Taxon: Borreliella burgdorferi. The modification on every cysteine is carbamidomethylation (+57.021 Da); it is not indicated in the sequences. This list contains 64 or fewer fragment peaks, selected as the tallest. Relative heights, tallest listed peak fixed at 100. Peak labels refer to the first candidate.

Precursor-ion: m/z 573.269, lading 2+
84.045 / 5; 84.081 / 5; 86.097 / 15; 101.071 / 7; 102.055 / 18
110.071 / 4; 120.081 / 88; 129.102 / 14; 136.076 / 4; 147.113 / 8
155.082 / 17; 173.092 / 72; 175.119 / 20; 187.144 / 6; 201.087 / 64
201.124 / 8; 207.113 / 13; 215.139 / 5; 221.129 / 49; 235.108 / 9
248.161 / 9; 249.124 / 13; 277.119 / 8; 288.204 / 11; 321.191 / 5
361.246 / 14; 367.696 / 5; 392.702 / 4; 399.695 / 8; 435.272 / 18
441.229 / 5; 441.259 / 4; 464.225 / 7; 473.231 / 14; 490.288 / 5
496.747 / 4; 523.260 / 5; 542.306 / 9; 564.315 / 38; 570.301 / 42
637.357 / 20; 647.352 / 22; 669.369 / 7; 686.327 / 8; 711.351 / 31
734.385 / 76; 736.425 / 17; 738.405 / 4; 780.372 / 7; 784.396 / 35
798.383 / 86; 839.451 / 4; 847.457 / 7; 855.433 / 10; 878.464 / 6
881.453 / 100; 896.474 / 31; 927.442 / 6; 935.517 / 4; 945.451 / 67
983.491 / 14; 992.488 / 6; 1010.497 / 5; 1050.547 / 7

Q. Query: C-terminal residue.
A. R, arginine.

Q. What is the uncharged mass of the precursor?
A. With 1.00728 as the proton mass, (m/z − 1.00728) × 2 = 1144.523 Da.

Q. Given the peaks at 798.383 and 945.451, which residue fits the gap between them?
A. Peak-to-peak difference 147.068; matches phenylalanine (F), residue mass 147.068.

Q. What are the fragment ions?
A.
175.119	y1+ +R
288.204	y2+ +L
435.272	y3+ +F
564.315	y4+ +E
711.351	y5+ +M[Oxidation]
798.383	y6+ +S
399.695	y6++
945.451	y7+ +F
473.231	y7++
201.087	b2+ +AE
647.352	y5-CH4SO+
734.385	y6-CH4SO+
780.372	y6-H2O+
367.696	y6-CH4SO++
881.453	y7-CH4SO+
927.442	y7-H2O+
441.229	y7-CH4SO++
464.225	y7-H2O++
1010.497	y8-CH4SO+
173.092	a2+
207.113	int FS-CO
235.108	int FS
249.124	int EF-CO
277.119	int EF
84.045	imm(E-H2O)
86.097	imm(L/I)
102.055	imm(E)
120.081	imm(F)

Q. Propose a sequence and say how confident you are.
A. AEFSM[Oxidation]EFLR
ID confidence: confident
Could also be: n/a

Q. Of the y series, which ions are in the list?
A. y1, y2, y3, y4, y5, y6 and y7.

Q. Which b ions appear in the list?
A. b2.

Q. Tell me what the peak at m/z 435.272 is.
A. The ion observed at m/z 435.272 is y3+. It represents the last 3 residues (FLR), charge 1+.